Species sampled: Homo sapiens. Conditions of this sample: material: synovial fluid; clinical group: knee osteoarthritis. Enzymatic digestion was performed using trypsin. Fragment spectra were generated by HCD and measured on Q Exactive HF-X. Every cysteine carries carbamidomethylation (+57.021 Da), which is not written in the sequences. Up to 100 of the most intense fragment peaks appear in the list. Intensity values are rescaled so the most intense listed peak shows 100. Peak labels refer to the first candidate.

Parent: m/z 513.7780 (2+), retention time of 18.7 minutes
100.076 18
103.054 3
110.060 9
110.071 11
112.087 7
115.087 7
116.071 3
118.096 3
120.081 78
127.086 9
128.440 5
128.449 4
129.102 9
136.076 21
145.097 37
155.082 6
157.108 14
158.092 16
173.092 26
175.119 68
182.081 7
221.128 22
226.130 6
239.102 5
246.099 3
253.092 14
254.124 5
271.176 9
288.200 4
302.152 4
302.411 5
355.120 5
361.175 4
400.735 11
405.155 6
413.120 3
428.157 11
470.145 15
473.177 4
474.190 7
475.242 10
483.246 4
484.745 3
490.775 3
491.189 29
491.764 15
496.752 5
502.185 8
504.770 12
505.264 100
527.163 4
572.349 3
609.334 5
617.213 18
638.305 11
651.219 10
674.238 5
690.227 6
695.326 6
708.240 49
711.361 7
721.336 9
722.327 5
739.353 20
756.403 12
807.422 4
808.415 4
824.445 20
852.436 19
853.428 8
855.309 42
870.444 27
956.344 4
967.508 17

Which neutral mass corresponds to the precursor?
Mass (neutral) 1025.541 Da, computed as (m/z − 1.00728) × 2.

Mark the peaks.
112.087 [immonium R-NH3]; 120.081 [immonium F]; 136.076 [immonium Y]; 157.108 [y1-H2O]; 158.092 [y1-NH3]; 175.119 [y1]; 254.124 [b2-NH3]; 271.176 [y2-NH3]; 288.200 [y2]; 361.175 [b6-H2O 2+]; 475.242 [b4]; 504.770 [prec-H2O 2+]; 505.264 [prec-NH3 2+]; 609.334 [y5]; 638.305 [b5]; 711.361 [a6]; 721.336 [b6-H2O]; 722.327 [b6-NH3]; 739.353 [b6]; 756.403 [y6]; 824.445 [a7]; 852.436 [b7]; 853.428 [y7-NH3]; 870.444 [y7]

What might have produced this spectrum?
RNFGYTLR 99%

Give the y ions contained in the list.
y1, y2, y5, y6 and y7.

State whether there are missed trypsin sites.
The peptide has 1, after R1.

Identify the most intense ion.
Identity of m/z 505.264: prec-NH3 2+ - the whole peptide after loss of ammonia.